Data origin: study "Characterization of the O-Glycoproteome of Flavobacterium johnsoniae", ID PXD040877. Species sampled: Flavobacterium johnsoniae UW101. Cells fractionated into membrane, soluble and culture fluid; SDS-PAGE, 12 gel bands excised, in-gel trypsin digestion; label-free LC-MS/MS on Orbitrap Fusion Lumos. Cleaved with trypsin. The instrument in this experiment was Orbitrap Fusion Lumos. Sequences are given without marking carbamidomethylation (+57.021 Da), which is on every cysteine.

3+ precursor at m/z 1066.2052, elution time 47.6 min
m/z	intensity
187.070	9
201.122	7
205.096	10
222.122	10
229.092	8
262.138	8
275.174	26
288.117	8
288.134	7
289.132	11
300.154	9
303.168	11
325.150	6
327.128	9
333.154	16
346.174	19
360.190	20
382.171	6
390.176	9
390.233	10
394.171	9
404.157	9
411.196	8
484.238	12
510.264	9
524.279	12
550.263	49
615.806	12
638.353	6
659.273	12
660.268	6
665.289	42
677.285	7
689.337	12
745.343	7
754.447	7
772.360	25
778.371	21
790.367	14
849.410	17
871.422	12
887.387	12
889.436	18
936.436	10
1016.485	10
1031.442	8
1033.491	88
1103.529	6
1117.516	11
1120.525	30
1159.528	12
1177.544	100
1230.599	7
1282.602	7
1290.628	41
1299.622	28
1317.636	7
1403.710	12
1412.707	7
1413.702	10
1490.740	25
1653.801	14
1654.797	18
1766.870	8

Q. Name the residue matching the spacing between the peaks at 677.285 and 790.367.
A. A difference of 113.082 is observed; it matches leucine or isoleucine (L/I), residue mass 113.084.

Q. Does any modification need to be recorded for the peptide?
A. No, none.

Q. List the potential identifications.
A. FGQGTGEIVGGNLSILYSLLGSPSAIDCKDK
ID confidence: 0.99

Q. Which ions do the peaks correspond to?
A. y11 at 1177.544, y9 at 1033.491, y4 at 550.263, y5 at 665.289, y12 at 1290.628, y10 at 1120.525, b14-H2O at 1299.622, y14 at 1490.740, b8-H2O at 772.360, y6 at 778.371, b9 at 889.436, y15 isotope at 1654.797, y7 at 849.410, b3 at 333.154, y15 at 1653.801, b8 at 790.367, PSAID internal at 484.238, y13 at 1403.710, y11-H2O at 1159.528, b7-H2O at 659.273, b9-H2O at 871.422, CK internal at 289.132, b12 at 1117.516, y3 at 390.233, b2 at 205.096, y8 at 936.436, b15-NH3 at 1413.702, DCK internal at 404.157, GEI internal at 300.154, b4 at 390.176, GE internal at 187.070, GGN internal at 229.092, TGE internal at 288.117, y2 at 262.138, b14 at 1317.636, b13 at 1230.599, b7 at 677.285, LS internal at 201.122, b15-H2O at 1412.707

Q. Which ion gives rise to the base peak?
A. At m/z 1177.544: y11, corresponding to the last 11 residues (GSPSAIDCKDK), charge 1+.

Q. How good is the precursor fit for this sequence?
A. Computed m/z 1066.2113, giving -5.8 ppm error.

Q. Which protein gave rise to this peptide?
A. Peptidase U61, LD-carboxypeptidase A (Fjoh_1218, A5FKL7), residues 166 to 196.